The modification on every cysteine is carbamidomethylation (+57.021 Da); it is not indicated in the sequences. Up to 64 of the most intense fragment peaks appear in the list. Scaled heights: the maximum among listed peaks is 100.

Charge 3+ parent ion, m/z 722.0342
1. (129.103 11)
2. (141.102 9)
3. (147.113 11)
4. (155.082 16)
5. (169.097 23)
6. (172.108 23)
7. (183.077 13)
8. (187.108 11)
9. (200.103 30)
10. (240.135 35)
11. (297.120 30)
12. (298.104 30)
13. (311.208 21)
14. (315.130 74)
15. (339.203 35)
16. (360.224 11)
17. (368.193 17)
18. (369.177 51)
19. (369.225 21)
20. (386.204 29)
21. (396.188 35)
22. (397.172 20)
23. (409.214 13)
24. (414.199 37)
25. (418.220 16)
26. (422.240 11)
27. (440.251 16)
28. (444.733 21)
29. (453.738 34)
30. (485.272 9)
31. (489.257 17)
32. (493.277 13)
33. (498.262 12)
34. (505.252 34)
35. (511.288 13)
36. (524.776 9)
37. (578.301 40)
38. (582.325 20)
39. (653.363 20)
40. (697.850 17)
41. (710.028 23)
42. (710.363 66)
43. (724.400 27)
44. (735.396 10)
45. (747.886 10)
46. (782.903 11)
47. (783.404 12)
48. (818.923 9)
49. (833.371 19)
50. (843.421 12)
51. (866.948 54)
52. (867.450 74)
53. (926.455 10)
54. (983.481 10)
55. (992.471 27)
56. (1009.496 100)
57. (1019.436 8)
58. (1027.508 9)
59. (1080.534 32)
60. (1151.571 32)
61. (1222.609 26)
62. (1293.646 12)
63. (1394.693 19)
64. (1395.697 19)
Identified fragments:
m/z 147.113: y1 +K
m/z 360.224: y4 +AAA
m/z 843.421: y9
m/z 926.455: y10 +T(-18.01)
m/z 1027.508: y11 +T
m/z 200.103: b2 +QA
m/z 315.130: b3 +D
m/z 414.199: b4 +V
m/z 129.103: y1-H2O
m/z 1009.496: y11-H2O
m/z 505.252: y11-H2O^2
m/z 1080.534: y12-H2O
m/z 1151.571: y13-H2O
m/z 1222.609: y14-H2O
m/z 1293.646: y15-H2O
m/z 1394.693: y16-H2O
m/z 697.850: y16-H2O^2
m/z 782.903: y18-H2O^2
m/z 866.948: y20-H2O^2
m/z 183.077: b2-NH3
m/z 297.120: b3-H2O
m/z 298.104: b3-NH3
m/z 396.188: b4-H2O
m/z 397.172: b4-NH3
m/z 172.108: a2
m/z 386.204: a4
m/z 141.102: internal PA-CO
m/z 169.097: internal PA
m/z 240.135: internal PAA
m/z 339.203: internal VPAA
m/z 369.177: internal PAAE
m/z 440.251: internal PAAVT
m/z 511.288: internal PAAVTA
m/z 783.404: y18-H2O^2+i
m/z 867.450: y20-H2O^2+i
m/z 1395.697: y16-H2O+i
Ranking:
- QADVPAAVTAAAATT(-18.01)PAAEDAAAK	15%
- QADVPAAVT(-18.01)AAAATTPAAEDAAAK	15%
- QADVPAAVTAAAAT(-18.01)TPAAEDAAAK	5%
- something unlisted	65%

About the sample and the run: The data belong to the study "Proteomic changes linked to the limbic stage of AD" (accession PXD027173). The sample was taken from Homo sapiens. Experimental condition: material: brain tissue, entorhinal cortex; clinical group: Alzheimer's disease (Braak stage III-IV); extract: Fe(III)-IMAC phosphopeptide enrichment. Peptides were produced with trypsin as the protease. The instrument was Q Exactive HF, and the fragmentation method was HCD.